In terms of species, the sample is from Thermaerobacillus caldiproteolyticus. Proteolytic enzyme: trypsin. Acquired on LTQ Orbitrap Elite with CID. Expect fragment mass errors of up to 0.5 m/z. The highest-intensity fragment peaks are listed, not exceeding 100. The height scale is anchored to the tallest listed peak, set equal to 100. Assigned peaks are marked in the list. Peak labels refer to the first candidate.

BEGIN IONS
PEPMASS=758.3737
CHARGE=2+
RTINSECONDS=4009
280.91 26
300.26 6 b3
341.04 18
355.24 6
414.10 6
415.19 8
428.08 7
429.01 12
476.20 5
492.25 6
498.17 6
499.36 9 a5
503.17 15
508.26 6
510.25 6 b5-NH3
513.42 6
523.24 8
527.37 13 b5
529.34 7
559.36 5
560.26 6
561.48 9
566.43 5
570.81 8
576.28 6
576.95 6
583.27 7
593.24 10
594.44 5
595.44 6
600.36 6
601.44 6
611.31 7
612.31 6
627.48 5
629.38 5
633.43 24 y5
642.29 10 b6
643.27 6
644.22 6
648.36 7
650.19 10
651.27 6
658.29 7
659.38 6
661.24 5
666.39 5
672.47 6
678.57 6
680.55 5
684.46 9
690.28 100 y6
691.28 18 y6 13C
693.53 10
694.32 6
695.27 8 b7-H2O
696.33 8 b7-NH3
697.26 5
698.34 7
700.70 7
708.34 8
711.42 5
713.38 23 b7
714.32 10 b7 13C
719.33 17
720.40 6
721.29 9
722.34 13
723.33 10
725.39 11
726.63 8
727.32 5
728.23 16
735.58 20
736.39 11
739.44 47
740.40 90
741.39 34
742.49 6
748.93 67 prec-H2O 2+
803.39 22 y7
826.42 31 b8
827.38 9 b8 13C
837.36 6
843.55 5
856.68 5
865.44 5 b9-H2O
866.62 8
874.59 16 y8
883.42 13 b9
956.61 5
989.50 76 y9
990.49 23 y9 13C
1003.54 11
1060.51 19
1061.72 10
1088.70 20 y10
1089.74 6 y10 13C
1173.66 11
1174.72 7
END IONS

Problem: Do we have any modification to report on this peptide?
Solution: None to report.

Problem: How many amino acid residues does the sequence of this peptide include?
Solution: The peptide has 14 residues.

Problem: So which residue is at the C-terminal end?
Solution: That is lysine (K).

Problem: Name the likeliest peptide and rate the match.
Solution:
#1 IADQVDALGPEMEK - 99%

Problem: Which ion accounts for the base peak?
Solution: Assignment for m/z 690.28: y6, i.e. the last 6 residues (GPEMEK), charge 1+.

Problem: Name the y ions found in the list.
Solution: y5, y6, y7, y8, y9 and y10.

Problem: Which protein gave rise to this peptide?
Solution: Protein translocase subunit SecA (secA, A0A7V9Z8A9), residues 22 to 35.

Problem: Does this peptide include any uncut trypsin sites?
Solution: No missed cleavages.